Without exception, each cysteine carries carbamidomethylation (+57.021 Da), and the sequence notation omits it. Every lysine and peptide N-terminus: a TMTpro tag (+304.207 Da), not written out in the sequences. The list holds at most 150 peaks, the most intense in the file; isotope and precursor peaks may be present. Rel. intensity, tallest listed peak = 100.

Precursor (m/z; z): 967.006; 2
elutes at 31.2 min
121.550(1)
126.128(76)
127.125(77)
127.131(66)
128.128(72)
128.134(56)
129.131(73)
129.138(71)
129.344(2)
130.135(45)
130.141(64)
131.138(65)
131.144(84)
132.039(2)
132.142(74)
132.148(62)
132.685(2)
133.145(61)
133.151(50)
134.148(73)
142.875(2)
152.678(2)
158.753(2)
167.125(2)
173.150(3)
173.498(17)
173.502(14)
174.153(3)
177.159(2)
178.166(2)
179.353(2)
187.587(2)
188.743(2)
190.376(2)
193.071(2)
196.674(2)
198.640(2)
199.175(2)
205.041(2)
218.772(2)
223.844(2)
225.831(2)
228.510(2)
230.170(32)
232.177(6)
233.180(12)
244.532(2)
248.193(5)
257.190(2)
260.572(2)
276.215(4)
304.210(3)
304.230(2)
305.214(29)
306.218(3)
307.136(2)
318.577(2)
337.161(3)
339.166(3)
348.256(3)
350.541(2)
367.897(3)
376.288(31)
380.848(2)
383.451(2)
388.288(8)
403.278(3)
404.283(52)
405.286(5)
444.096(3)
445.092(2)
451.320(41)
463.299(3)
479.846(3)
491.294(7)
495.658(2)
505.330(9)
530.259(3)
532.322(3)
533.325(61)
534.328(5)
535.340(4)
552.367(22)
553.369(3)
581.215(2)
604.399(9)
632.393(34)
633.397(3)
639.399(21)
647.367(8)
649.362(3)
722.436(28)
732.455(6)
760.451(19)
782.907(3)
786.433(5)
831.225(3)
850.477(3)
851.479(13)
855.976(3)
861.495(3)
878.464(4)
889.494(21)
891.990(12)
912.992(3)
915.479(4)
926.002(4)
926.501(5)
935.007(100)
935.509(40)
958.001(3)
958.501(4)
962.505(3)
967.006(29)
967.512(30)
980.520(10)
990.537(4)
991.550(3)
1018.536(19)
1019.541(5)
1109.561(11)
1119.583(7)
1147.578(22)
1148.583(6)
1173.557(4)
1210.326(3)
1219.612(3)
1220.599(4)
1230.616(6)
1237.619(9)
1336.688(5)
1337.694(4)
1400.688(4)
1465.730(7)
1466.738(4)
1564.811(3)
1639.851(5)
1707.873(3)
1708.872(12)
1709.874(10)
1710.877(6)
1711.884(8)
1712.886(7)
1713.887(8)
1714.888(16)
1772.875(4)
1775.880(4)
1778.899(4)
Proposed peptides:
- VEVQEEEM(ox)STK: 0.99
Share of listed intensity explained: 83% | Bond coverage: 10 of 10 | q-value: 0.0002 | From protein: A-kinase anchor protein 12 (Akap12, Q5QD51) | Protein positions: 1654-1664 | Precursor neutral mass: 1931.997 Da | Order not shown by the fragments: none
Fragment annotation:
935.01,prec-CH4SO++
131.14,tag reporter
127.13,tag reporter
126.13,tag reporter
132.14,tag reporter
129.13,tag reporter
134.15,tag reporter
128.13,tag reporter
129.14,tag reporter
127.13,tag reporter
131.14,tag reporter
130.14,tag reporter
132.15,tag reporter
133.15,tag reporter
533.33,b2
128.13,tag reporter
404.28,b1
133.15,tag reporter
130.14,tag reporter
451.32,y1
935.51,prec-CH4SO++ M+1
632.39,b3
376.29,a1
967.51,prec++ M+1
305.21,intact tag
967.01,prec++
722.44,y4-CH4SO
552.37,y2
1147.58,b7
639.40,y3
889.49,b5
760.45,b4
1018.54,b6
851.48,y5-CH4SO
1109.56,y7-CH4SO
980.52,y6-CH4SO
604.40,a3
1237.62,y8-CH4SO
505.33,a2
1119.58,a7
1465.73,y10-CH4SO
732.46,a4
1148.58,b7 M+1
1230.62,b8-CH4SO
1336.69,y9-CH4SO
534.33,b2 M+1
786.43,y4
405.29,b1 M+1
1019.54,b6 M+1
535.34,y2-NH3
1400.69,y9
990.54,a6
1173.56,y7
1466.74,y10-CH4SO M+1
1337.69,y9-CH4SO M+1
915.48,y5
958.50,prec-H2O++ M+1
958.00,prec-H2O++
861.50,a5
633.40,b3 M+1
553.37,y2 M+1
306.22,intact tag M+1

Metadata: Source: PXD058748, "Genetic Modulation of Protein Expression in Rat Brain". The sample is from Rattus norvegicus. Experimental condition: material: whole brain. The sample was digested using trypsin. Recorded with HCD fragmentation (instrument: Orbitrap Fusion).